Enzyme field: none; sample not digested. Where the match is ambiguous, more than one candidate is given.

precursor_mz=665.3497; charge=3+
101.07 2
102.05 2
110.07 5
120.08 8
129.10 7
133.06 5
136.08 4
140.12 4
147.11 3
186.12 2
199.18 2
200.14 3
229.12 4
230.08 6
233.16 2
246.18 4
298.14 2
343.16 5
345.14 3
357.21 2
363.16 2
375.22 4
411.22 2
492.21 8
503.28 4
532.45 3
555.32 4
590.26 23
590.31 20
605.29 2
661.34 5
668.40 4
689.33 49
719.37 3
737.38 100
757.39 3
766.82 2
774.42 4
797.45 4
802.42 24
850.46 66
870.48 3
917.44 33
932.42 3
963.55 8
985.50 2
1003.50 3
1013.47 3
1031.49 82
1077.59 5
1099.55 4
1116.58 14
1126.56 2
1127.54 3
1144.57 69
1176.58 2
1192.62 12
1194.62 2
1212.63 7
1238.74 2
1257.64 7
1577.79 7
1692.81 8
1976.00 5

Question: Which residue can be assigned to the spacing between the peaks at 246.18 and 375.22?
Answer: Spacing 129.04 -> glutamate (E), residue mass 129.04.

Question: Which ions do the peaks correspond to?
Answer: y1 147.11, y2 246.18, y3 375.22, y4 503.28, y5 590.31, y6 737.38, y7 850.46, y8 963.55, y9 1077.59, y10 1192.62, b5 590.26, b6 689.33, b7 802.42, b8 917.44, b9 1031.49, b10 1144.57, b11 1257.64, y1-H2O 129.10, y3-H2O 357.21, y6-H2O 719.37, b4-H2O(2+) 229.12, b10-H2O 1126.56, b10-NH3 1127.54, a6 661.34, a9 1003.50, a10 1116.58, int. DN 230.08, int. IDN 343.16, int. SQE 345.14, int. FSQ 363.16, int. FSQE 492.21, imm(Q) 101.07, imm(E) 102.05, imm(F) 120.08

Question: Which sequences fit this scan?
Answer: GRNFDVIDNLIFSQEVK
Assignment confidence: almost certain
Runners-up: nothing close
Probably co-isolated: DPGSPRYGKYLTLEDVAELVRPSP/4 at m/z 665.60, with y5 555.32, y6 668.40, y7 797.45, b14 1577.79, b15 1692.81